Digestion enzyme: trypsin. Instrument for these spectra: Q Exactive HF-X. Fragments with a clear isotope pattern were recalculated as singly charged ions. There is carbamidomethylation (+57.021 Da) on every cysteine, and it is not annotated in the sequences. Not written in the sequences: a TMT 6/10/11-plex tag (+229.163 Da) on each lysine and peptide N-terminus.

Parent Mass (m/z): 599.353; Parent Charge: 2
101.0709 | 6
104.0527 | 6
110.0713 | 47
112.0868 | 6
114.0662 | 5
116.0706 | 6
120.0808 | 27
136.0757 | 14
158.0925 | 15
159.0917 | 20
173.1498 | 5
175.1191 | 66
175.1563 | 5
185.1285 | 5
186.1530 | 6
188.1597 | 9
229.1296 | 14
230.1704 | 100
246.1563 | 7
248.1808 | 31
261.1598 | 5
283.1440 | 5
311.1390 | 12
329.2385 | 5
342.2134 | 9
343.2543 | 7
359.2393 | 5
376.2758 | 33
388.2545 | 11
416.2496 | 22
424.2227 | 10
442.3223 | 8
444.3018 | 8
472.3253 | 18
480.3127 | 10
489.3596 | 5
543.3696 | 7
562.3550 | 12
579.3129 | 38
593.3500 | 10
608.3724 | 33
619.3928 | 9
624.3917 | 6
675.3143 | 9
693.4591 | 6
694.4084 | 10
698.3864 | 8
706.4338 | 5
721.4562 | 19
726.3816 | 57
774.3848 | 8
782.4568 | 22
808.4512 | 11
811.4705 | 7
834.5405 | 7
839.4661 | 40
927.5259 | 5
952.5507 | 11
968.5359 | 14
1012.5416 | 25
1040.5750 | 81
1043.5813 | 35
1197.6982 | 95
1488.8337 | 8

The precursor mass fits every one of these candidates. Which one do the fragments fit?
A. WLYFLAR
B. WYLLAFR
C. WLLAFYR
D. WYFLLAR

Candidate D, WYFLLAR. Ion matches (b and y): 7 for A, 5 for B, 3 for C and 11 for D.

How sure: 99%
What each peak is: 112.0868 is imm R-NH3, 120.0808 is imm F, 136.0757 is imm Y, 158.0925 is y1-NH3, 159.0917 is imm W, 175.1191 is y1, 229.1296 is y2-NH3, 230.1704 is tag ion, 246.1563 is y2, 342.2134 is y3-NH3, 359.2393 is y3, 388.2545 is a1, 416.2496 is b1, 424.2227 is int(YFL), 472.3253 is y4, 579.3129 is b2, 619.3928 is y5, 698.3864 is a3, 726.3816 is b3, 782.4568 is y6, 811.4705 is a4, 839.4661 is b4, 952.5507 is b5, 1197.6982 is prec